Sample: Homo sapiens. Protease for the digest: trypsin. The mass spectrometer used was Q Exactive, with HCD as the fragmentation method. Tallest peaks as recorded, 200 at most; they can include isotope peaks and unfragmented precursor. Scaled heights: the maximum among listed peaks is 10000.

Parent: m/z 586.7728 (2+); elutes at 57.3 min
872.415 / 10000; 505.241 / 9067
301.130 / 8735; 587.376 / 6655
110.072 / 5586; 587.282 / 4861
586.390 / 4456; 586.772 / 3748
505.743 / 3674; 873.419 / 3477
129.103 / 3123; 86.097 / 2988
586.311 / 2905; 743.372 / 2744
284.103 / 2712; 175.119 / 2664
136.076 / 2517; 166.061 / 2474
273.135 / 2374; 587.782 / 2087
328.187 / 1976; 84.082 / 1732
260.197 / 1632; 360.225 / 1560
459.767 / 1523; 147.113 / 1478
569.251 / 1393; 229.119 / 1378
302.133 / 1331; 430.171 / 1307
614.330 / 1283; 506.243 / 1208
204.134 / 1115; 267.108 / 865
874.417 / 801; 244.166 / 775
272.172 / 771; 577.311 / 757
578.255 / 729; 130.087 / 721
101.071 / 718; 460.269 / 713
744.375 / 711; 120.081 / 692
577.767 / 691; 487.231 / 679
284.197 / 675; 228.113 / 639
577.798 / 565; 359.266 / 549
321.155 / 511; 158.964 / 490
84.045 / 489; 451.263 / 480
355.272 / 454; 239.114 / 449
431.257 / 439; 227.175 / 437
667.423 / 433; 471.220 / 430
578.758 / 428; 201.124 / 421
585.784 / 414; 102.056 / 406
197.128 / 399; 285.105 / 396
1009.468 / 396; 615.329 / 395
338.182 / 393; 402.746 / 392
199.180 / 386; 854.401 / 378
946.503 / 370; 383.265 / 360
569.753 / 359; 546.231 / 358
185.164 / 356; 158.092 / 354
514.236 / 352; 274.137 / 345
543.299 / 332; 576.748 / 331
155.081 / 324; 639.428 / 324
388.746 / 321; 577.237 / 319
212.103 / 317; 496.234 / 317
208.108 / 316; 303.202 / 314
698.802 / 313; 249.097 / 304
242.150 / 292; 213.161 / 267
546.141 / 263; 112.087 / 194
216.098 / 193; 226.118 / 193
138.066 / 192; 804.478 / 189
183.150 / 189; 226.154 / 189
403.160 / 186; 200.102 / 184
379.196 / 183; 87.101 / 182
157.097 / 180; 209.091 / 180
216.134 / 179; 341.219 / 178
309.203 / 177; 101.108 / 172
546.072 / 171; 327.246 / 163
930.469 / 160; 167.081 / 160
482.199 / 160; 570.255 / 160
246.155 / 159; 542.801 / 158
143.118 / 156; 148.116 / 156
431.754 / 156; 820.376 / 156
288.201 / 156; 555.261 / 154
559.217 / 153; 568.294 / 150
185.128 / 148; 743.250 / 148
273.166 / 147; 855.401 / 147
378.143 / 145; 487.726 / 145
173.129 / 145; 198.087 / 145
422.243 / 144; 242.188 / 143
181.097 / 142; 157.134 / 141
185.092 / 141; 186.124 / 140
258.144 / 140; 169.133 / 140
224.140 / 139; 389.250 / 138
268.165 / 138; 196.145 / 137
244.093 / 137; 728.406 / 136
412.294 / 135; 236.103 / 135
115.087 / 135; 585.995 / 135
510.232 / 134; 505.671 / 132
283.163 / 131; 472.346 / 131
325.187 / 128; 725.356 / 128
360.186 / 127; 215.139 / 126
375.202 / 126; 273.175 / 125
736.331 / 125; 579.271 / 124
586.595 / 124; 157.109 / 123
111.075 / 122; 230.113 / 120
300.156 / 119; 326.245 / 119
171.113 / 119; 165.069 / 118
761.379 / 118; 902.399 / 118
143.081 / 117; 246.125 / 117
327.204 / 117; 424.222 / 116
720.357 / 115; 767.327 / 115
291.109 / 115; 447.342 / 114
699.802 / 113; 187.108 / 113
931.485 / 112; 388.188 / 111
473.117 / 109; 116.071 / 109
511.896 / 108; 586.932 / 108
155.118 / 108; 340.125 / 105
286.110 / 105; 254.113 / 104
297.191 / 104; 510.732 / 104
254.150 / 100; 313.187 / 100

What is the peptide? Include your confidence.
YHEEYLYR (0.99)

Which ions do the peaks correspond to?
imm E-H2O at 84.045, imm L/I at 86.097, imm L/I isotope at 87.101, imm E at 102.056, imm H at 110.072, imm H isotope at 111.075, imm R-NH3 at 112.087, imm Y at 136.076, y1-H2O at 157.109, y1-NH3 at 158.092, y1 at 175.119, int(HE-CO) at 239.114, int(HE-H2O) at 249.097, int(HE) at 267.108, a2 at 273.135, a2 isotope at 274.137, b2 at 301.130, b2 isotope at 302.133, y2-NH3 at 321.155, y2 at 338.182, b3 at 430.171, y3 at 451.263, y7-H2O 2+ at 496.234, y7 2+ at 505.241, y7 2+ isotope at 505.743, y7 2+ 2nd isotope at 506.243, b4 at 559.217, precursor-H2O 2+ at 577.767, precursor-NH3 2+ at 578.255, precursor-NH3 2+ isotope at 578.758, precursor 2+ at 586.772, y4 at 614.330, y4 isotope at 615.329, y5-H2O at 725.356, y5 at 743.372, y5 isotope at 744.375, y6-H2O at 854.401, y6-H2O isotope at 855.401, y6 at 872.415, y6 isotope at 873.419, y6 2nd isotope at 874.417, y7 at 1009.468

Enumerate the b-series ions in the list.
b2, b3 and b4.

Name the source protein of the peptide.
UDP-N-acetylglucosamine transferase subunit ALG13 (ALG13, Q9NP73), residues 792 to 799.

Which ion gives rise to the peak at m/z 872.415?
m/z 872.415 is identified as y6, representing the last 6 residues (EEYLYR), charge 1+.

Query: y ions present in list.
y1, y2, y3, y4, y5, y6 and y7.